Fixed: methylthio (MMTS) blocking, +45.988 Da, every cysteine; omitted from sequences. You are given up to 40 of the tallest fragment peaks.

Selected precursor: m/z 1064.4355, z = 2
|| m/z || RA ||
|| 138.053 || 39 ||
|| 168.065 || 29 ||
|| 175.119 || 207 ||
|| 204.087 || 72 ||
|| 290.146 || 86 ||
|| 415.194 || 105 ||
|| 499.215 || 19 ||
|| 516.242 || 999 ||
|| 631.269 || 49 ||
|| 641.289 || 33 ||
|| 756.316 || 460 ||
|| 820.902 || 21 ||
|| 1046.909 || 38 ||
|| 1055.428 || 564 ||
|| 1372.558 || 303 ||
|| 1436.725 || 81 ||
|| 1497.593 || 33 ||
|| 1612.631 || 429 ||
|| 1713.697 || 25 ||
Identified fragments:
y1: 175.119
y2: 290.146
y4: 516.242
y5: 631.269
y11: 1372.558
b3: 415.194
b5: 641.289
b6: 756.316
b13: 1612.631
y4-NH3: 499.215
parent-H2O^2: 1055.428
Putative peptide: REEPEDHAWSMEDPEDR 90%
Modified residues: none
Molecular formula: C87H126N26O35S
Precursor error: -1.7 ppm
Share of listed intensity explained: 91%
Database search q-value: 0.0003

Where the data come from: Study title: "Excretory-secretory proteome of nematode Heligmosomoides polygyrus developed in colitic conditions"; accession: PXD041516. The sample is from Heligmosomoides polygyrus bakeri. Recorded for this sample: material: excretory-secretory products; time: L4 stage (6 days post infection). Proteolysis was carried out with trypsin. MS used: LTQ Orbitrap Elite.